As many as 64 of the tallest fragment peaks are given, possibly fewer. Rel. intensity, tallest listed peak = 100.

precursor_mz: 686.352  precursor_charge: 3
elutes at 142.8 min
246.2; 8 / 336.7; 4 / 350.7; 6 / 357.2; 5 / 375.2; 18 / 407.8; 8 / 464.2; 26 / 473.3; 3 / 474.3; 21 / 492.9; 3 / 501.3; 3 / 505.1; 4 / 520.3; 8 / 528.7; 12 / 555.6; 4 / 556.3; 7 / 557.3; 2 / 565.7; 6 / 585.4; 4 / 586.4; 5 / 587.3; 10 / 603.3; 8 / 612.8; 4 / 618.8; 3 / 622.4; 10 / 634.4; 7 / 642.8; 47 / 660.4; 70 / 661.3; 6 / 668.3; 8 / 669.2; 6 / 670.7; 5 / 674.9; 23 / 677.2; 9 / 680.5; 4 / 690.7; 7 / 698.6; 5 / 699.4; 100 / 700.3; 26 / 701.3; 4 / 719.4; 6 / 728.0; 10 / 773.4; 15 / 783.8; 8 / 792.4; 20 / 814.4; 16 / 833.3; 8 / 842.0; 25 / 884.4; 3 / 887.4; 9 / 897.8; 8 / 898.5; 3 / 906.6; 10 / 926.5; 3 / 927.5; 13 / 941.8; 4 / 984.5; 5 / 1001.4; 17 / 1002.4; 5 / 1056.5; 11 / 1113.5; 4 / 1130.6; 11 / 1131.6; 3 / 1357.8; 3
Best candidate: [TMT6plex]-N[Deamidated]QNINLENNLGEVEAR
Match confidence: 75%
Competing matches: [TMT6plex]-NQ[Deamidated]NINLENNLGEVEAR, probability 15%; [TMT6plex]-NQN[Deamidated]INLENNLGEVEAR, probability 10%
Protein: Keratin, type I cytoskeletal 18 (Krt18, Q5BJY9); Position in protein: 308-323; Organism: Rattus norvegicus
Marked peaks (best match): 246.2 [y2] | 357.2 [y3-H2O] | 375.2 [y3] | 464.2 [b6++] | 473.3 [b2] | 474.3 [y4] | 501.3 [y9++] | 565.7 [y10++] | 585.4 [y5-H2O] | 587.3 [b3] | 603.3 [y5] | 622.4 [y11++] | 642.8 [b9++] | 660.4 [y6] | 661.3 [y6 isotope] | 699.4 [b10++] | 728.0 [b11++] | 773.4 [y7] | 792.4 [b12++] | 814.4 [b5] | 842.0 [b13++] | 887.4 [y8] | 906.6 [b14++] | 927.5 [b6] | 984.5 [y9-NH3] | 1001.4 [y9] | 1002.4 [y9 isotope] | 1056.5 [b7] | 1113.5 [y10-NH3] | 1130.6 [y10] | 1131.6 [y10 isotope]

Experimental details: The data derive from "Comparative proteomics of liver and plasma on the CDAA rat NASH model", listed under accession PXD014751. Sample: Rattus norvegicus. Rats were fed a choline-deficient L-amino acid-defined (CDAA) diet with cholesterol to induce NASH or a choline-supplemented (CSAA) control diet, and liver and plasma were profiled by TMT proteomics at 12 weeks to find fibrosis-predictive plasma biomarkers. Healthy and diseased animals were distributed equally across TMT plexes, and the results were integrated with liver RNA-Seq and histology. Conditions of this sample: strain: Han Wistar (RjHan:WI); time: 12 weeks on diet; diet: CDAA and CSAA animals mixed in one TMT plex. Enzymatic digestion was performed using trypsin. Precursors were fragmented using CID; instrument: Orbitrap Fusion Lumos. Expect fragment mass errors of up to 0.5 m/z.